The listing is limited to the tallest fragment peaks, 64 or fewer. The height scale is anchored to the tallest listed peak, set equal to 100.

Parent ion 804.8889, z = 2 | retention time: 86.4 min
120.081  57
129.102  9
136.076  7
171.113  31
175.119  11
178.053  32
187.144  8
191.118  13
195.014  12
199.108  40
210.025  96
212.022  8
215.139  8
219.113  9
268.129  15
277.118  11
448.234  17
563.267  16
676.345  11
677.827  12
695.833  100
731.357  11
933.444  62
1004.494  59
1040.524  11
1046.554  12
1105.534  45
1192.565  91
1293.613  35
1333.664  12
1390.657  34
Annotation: 175.119 is y1 +R; 448.234 is y4 +MAA; 563.267 is y5 +D; 676.345 is y6 +L; 1004.494 is y9 +AEQ; 1105.534 is y10 +T; 1192.565 is y11 +S; 1293.613 is y12 +T; 1390.657 is y13 +P; 695.833 is y13^2; 731.357 is y14^2 +A; 219.113 is b2 +FA; 191.118 is a2; 171.113 is internal-PT-28; 199.108 is internal-PT; 120.081 is Imm-F
ID: FAPTSTAEQLDMAAR
ID confidence: high
Elemental formula: C68H109N19O24S | Calculated monoisotopic mass: 1607.7614 Da | Matched intensity: 65% | Cleavages seen: 10 of 14 | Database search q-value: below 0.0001 | Protein match: Guanine deaminase (PA1521, Q9I3J2) | Residues: 205-219 | Residues whose order the peaks leave open: A7-Q9, M12-A14

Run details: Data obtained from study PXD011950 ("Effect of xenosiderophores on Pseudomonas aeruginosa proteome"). Sample species: Pseudomonas aeruginosa PAO1. Sample conditions: strain: PAO1; material: cell lysate; medium: iron-starvation medium. Enzyme used for proteolysis: trypsin. Acquisition instrument: Q Exactive.